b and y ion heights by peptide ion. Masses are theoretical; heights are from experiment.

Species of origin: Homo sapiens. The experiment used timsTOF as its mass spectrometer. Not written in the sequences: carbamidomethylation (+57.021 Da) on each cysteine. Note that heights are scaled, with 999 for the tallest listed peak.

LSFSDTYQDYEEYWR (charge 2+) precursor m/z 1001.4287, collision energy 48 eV
BEGIN PEAKS
361.198	749 "y2"
435.224	945 "b4"
524.262	847 "y3"
550.251	923 "b5"
651.298	326 "b6"
653.304	98 "y4"
782.347	662 "y5"
814.362	413 "b7"
942.420	543 "b8"
945.410	510 "y6"
1057.447	999 "b9"
1060.437	684 "y7"
1188.496	760 "y8"
1452.607	597 "y10"
1654.666	706 "y12"
END PEAKS

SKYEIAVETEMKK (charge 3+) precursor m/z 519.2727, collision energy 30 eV
BEGIN PEAKS
379.198	219 "b3"
406.248	163 "y3"
508.240	635 "b4"
535.291	383 "y4"
621.324	252 "b5"
636.339	999 "y5"
670.842	331 "y11 2+"
692.361	691 "b6"
705.353	360 "b12 2+"
765.381	420 "y6"
791.430	210 "b7"
864.450	233 "y7"
935.487	173 "y8"
1048.571	219 "y9"
1177.613	345 "y10"
END PEAKS

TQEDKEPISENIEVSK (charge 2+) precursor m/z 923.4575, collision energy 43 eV
BEGIN PEAKS
462.256	512 "y4"
474.183	341 "b4"
575.340	597 "y5"
731.321	695 "b6"
818.425	914 "y7"
905.457	999 "y8"
1028.490	548 "b9"
1115.594	512 "y10"
END PEAKS

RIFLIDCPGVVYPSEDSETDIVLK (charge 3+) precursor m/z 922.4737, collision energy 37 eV
BEGIN PEAKS
270.192	505 "b2"
417.261	471 "b3"
472.349	614 "y4"
530.345	201 "b4"
536.784	534 "b9 2+"
586.318	436 "b10 2+"
587.376	586 "y5"
635.852	396 "b11 2+"
643.429	327 "b5"
666.830	999 "y12 2+"
688.424	511 "y6"
717.384	373 "b12 2+"
748.362	637 "y13 2+"
758.456	551 "b6"
918.487	201 "b7"
1019.526	333 "y9"
1072.561	201 "b9"
1148.568	666 "y10"
1171.629	149 "b10"
1270.698	270 "b11"
1332.653	517 "y12"
1433.761	247 "b12"
END PEAKS

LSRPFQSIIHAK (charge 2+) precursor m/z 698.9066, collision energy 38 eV
BEGIN PEAKS
468.293	773 "y4"
601.346	706 "b5"
668.409	999 "y6"
729.404	373 "b6"
816.436	679 "b7"
929.520	666 "b8"
1040.589	573 "y9"
1042.604	746 "b9"
END PEAKS